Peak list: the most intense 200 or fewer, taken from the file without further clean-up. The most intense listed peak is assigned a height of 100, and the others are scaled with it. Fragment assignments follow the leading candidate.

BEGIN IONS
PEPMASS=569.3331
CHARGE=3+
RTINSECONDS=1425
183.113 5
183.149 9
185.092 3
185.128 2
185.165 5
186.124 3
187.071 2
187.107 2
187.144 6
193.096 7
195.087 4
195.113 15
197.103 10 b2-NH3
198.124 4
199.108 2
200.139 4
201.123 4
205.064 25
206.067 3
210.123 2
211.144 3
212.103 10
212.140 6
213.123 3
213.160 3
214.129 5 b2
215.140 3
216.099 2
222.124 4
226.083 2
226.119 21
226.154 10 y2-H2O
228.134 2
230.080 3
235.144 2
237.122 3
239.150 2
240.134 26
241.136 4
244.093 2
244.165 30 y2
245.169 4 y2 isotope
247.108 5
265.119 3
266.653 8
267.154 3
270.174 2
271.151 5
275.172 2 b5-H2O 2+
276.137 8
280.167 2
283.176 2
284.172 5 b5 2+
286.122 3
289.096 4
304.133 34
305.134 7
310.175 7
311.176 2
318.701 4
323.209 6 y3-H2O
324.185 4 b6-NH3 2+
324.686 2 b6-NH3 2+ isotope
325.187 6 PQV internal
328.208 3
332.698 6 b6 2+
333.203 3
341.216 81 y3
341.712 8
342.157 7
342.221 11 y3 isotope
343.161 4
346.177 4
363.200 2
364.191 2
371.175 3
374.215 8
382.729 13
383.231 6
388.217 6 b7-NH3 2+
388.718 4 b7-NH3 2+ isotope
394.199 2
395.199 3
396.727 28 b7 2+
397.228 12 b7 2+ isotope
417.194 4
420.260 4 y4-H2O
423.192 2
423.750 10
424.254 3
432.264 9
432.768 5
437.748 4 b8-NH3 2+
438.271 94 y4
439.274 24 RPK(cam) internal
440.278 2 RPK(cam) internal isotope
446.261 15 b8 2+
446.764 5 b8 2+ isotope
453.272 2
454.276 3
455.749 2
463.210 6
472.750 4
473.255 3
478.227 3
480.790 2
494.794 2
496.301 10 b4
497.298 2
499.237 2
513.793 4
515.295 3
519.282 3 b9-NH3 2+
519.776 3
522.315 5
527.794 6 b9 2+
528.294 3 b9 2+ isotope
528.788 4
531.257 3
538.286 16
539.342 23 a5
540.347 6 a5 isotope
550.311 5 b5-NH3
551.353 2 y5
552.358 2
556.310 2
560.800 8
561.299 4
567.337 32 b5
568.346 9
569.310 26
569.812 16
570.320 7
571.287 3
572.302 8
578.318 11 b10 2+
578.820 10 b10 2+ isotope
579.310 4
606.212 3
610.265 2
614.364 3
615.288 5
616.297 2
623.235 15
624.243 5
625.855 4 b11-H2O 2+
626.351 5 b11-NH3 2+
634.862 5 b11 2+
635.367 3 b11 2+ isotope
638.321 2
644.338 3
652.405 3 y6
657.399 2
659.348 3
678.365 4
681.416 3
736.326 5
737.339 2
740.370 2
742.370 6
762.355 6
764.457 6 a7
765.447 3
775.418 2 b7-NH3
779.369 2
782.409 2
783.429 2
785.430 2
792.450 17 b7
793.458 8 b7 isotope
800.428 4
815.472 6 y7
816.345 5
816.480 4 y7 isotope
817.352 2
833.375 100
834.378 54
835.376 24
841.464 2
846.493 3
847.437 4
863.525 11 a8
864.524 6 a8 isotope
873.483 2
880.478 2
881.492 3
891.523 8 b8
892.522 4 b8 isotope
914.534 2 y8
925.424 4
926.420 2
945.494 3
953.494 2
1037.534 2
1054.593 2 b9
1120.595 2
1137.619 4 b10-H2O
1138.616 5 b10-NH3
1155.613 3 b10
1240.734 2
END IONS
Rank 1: GRPK(cam)APQVYTIPPPK (prob. 65%) or (cam)-GRPKAPQVYTIPPPK (prob. 10%)
These differ only in where the modification sits.
Measured neutral mass: 1704.977 Da

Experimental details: The proteins had been digested by trypsin. Measured on Q Exactive (HCD).